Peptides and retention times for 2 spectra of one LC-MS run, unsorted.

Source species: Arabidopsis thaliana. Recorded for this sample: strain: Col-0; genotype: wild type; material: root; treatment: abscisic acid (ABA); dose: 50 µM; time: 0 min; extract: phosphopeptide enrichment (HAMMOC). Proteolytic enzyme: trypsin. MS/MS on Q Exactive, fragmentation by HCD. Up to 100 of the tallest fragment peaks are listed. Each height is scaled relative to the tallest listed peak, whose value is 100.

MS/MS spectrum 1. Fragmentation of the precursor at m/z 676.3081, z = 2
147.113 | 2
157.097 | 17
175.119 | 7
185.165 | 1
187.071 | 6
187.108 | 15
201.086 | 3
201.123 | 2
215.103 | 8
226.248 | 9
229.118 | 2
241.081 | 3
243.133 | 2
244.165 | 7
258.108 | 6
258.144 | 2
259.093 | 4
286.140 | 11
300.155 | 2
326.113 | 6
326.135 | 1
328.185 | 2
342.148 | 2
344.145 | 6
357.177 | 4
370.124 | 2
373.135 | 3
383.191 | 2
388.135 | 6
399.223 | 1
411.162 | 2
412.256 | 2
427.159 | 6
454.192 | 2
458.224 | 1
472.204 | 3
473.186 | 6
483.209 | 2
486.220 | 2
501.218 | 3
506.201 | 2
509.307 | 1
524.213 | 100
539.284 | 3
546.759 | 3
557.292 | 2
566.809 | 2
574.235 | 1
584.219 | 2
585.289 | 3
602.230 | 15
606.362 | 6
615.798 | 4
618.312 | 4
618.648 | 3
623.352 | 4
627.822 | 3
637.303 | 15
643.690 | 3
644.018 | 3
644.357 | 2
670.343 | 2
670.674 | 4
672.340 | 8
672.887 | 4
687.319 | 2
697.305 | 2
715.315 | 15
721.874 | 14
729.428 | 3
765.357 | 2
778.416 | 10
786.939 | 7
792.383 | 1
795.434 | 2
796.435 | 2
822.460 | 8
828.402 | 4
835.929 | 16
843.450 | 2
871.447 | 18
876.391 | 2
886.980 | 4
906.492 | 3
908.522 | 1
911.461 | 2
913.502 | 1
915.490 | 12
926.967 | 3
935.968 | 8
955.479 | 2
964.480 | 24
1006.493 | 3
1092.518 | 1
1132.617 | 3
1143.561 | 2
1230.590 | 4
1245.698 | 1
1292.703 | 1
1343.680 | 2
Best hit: DVEEEIIPTC(triox)R, strong, 90%
Peak labels:
175.119	y1+
187.108	a2+
215.103	b2+
326.113	y2+
326.135	b3-H2O+
344.145	b3+
370.124	int. EEE-H2O
388.135	int. EEE
427.159	y3+
473.186	b4+
501.218	int. EEEI
506.201	y4-H2O+
524.213	y4+
574.235	a5+
584.219	b5-H2O+
602.230	b5+
637.303	y5+
687.319	a6+
697.305	b6-H2O+
715.315	b6+
828.402	b7+
Recorded at 71.3 min

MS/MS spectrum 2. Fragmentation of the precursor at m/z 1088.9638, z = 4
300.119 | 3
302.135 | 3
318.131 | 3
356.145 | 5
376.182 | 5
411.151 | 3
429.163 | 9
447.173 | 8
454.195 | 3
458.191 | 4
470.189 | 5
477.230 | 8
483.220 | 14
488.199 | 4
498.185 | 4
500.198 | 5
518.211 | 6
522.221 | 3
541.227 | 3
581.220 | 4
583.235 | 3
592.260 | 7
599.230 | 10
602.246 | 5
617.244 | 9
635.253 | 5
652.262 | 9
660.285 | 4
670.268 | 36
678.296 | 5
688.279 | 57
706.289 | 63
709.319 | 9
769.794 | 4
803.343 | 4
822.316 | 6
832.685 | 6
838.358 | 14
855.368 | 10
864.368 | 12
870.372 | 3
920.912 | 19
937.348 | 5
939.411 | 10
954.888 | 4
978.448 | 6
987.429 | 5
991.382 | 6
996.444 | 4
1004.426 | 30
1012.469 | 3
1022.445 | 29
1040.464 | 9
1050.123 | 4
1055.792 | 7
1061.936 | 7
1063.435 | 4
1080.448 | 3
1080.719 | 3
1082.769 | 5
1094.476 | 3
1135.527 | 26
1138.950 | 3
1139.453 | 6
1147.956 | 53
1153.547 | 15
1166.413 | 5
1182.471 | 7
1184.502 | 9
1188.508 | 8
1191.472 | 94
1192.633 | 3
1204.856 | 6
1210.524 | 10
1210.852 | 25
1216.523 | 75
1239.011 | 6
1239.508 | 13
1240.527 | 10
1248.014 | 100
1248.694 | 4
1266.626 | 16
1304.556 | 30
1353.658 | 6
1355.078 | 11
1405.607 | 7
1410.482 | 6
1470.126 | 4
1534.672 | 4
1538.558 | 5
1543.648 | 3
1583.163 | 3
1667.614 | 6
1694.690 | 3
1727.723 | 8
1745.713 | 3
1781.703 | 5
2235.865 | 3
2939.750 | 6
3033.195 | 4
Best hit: ETSESTAPPSSNPEETTILSN(deam)GDVQIEKEDNDDDDDTDNK, strong, 95%
Peak labels:
300.119	b3-H2O+
318.131	b3+
356.145	int. PEE
376.182	y3+
429.163	b4-H2O+
447.173	b4+
470.189	int. NPEE
477.230	y4+
483.220	int. PPSSN
592.260	y5+
617.244	b6-H2O+
635.253	b6+
678.296	a7+
688.279	b7-H2O+
706.289	b7+
769.794	y13++
803.343	b8+
822.316	y7+
937.348	y8+
954.888	y16++
987.429	b10+
1004.426	y17++
1055.792	y28+++
1061.936	y18++
1138.950	y20-H2O++
1139.453	y20-NH3++
1147.956	y20++
1166.413	y10+
1182.471	y21-H2O++
1188.508	b12+
1191.472	y21++
1216.523	y33+++
1239.011	y22-H2O++
1239.508	y22-NH3++
1248.014	y22++
1304.556	y23++
1355.078	y24++
1405.607	y25++
1410.482	y12+
1470.126	y26++
1538.558	y13+
1543.648	b15+
1583.163	y28++
1667.614	y14+
1727.723	b17-H2O+
Recorded at 73.1 min